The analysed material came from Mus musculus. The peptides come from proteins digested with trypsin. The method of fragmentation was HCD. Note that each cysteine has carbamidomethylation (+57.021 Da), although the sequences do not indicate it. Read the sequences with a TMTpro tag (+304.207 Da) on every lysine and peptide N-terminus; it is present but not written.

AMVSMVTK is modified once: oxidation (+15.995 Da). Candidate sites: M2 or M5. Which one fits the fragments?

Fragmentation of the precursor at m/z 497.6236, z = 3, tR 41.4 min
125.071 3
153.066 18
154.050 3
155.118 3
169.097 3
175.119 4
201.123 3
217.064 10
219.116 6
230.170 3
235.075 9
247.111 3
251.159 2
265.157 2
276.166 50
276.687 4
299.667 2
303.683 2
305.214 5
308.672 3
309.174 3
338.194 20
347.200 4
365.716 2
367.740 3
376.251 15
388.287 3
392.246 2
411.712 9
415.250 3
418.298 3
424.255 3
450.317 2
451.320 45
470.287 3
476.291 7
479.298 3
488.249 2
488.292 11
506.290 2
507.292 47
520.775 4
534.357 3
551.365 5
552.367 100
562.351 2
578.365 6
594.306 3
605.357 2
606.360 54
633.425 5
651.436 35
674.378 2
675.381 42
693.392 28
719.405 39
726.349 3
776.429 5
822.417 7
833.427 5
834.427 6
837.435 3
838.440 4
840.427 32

There is a fit between b2 at 507.292, b3 at 606.360 and b4 at 693.392 and M5, and none between b2 at 507.292, b3 at 606.360 and b4 at 693.392 and M2. The position is M5, as in AMVSM(ox)VTK.

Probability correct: 99%
Labelled peaks:
| m/z | ion |
|---|---|
| 201.12 | int. VT |
| 217.06 | int. SM(ox)-H2O |
| 219.12 | int. M(ox)V-CO |
| 235.08 | int. SM(ox) |
| 247.11 | int. M(ox)V |
| 276.69 | y2^2 |
| 305.21 | tag ion |
| 376.25 | b1 |
| 451.32 | y1 |
| 476.29 | prec-CH4SO^3 |
| 479.30 | a2 |
| 507.29 | b2 |
| 534.36 | y2-H2O |
| 552.37 | y2 |
| 578.37 | a3 |
| 606.36 | b3 |
| 633.43 | y3-H2O |
| 651.44 | y3 |
| 675.38 | b4-H2O |
| 693.39 | b4 |
| 776.43 | b5-CH4SO |
| 822.42 | b5-H2O |
| 840.43 | b5 |